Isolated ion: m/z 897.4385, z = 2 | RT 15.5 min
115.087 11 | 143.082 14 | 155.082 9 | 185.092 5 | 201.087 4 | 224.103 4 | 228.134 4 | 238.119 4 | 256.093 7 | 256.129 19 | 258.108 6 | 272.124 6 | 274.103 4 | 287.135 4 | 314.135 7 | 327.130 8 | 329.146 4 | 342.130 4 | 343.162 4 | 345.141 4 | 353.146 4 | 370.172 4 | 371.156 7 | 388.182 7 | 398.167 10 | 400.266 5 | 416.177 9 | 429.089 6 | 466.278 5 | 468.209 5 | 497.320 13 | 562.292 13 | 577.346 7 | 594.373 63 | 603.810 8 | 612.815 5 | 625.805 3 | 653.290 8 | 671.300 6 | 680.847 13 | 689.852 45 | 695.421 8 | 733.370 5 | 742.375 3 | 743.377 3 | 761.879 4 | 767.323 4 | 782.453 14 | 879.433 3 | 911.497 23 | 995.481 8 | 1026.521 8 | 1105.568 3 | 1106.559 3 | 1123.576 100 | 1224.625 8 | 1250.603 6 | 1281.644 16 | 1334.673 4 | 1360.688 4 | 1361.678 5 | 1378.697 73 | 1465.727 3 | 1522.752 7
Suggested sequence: AAEGSPGTPDESTPPPRK
Conf.: 99%
Close rivals: none
Elemental formula: C75H120N22O29
Calculated mass: 1792.8592 Da
Intensity explained: 90%
Bonds covered: 14 of 17
Source protein: LRP chaperone MESD (MESD, Q14696)
Location: 33-50
Precursor neutral mass: 1792.862 Da
Fragment matches: a2 (115.087), b2 (143.082), int. PG (155.082), int. SP (185.092), int. AE (201.087), int. PGT-18 (238.119), int. EGS-18 (256.093), int. PGT (256.129), int. AEG (258.108), b3 (272.124), int. EGS (274.103), int. TPD (314.135), b4 (329.146), int. PDE (342.130), int. SPGT (343.162), int. AEGS (345.141), int. EGSP (371.156), a5 (388.182), b5-18 (398.167), y3 (400.266), b5 (416.177), int. PGTPD (468.209), y4 (497.320), y10^2+ (562.292), y5-17 (577.346), y5 (594.373), y11-18^2+ (603.810), y11^2+ (612.815), b8-18 (653.290), b8 (671.300), y13-18^2+ (680.847), y13^2+ (689.852), y6 (695.421), y14^2+ (733.370), y15^2+ (761.879), y7 (782.453), y8 (911.497), y9 (1026.521), y10-18 (1105.568), y10-17 (1106.559), y10 (1123.576), y11 (1224.625), y12 (1281.644), y13-18 (1360.688), y13-17 (1361.678), y13 (1378.697), y14 (1465.727), y15 (1522.752)

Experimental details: Source species: Homo sapiens. Fragmentation | HCD.